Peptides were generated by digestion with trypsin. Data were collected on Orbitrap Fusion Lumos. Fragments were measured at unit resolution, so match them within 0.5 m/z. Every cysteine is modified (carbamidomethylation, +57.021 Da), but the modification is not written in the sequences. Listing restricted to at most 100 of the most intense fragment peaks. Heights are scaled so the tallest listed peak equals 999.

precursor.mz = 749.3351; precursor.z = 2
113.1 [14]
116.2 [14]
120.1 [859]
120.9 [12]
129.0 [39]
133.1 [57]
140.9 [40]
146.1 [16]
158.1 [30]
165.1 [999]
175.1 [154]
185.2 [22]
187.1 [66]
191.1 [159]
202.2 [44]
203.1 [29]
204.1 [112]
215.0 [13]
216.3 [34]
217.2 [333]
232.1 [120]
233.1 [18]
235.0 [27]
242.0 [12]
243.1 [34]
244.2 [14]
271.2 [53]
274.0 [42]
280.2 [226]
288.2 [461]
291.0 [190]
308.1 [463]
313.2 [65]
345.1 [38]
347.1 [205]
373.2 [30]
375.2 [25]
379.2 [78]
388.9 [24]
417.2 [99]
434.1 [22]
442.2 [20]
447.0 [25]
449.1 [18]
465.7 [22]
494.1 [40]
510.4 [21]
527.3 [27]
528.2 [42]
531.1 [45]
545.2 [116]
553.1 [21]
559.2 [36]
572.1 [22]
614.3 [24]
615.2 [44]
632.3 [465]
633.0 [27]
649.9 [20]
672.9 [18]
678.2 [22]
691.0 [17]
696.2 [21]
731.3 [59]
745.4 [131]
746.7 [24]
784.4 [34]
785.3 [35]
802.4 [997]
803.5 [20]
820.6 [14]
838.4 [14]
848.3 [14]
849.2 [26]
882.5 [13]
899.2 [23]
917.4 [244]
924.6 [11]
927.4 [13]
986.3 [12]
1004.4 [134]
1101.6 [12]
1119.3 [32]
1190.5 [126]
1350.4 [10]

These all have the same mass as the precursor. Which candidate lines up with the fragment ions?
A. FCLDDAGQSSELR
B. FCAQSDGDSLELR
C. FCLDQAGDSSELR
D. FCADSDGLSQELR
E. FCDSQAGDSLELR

Answer D: FCADSDGLSQELR.

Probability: 99%
Explained peaks: 158.1 is y1-NH3 | 175.1 is y1 | 271.2 is y2-NH3 | 280.2 is a2 | 288.2 is y2 | 291.0 is b2-NH3 | 308.1 is b2 | 373.2 is y6^2 | 379.2 is b3 | 417.2 is y3 | 494.1 is b4 | 527.3 is y4-H2O | 528.2 is y4-NH3 | 545.2 is y4 | 553.1 is a5 | 614.3 is y5-H2O | 615.2 is y5-NH3 | 632.3 is y5 | 678.2 is b6-H2O | 696.2 is b6 | 745.4 is y6 | 784.4 is y7-H2O | 785.3 is y7-NH3 | 802.4 is y7 | 803.5 is y7 isotope | 848.3 is b8-H2O | 917.4 is y8 | 1004.4 is y9 | 1190.5 is y11